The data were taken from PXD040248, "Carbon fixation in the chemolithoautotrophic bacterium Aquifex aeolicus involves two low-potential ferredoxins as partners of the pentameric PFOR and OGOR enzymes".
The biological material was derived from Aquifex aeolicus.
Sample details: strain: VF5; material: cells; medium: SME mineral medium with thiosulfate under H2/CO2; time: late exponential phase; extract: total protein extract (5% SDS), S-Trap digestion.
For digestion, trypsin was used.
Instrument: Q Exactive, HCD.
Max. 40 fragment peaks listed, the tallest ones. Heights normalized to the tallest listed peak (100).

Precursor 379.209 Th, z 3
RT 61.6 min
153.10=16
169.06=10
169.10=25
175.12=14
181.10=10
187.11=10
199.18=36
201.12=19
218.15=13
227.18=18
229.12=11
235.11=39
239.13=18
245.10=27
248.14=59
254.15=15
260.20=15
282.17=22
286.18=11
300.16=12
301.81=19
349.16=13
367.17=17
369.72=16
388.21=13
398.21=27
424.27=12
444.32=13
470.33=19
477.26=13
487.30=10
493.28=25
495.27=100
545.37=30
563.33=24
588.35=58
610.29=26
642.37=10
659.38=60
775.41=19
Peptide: EGILLDPGGHK, probability 0.80
Measured neutral mass: 1134.605 Da
Fragment assignments: 169.06 [b2-H2O], 248.14 [y5++], 300.16 [b3], 349.16 [internal PGGH], 398.21 [y4], 495.27 [y5], 610.29 [y6]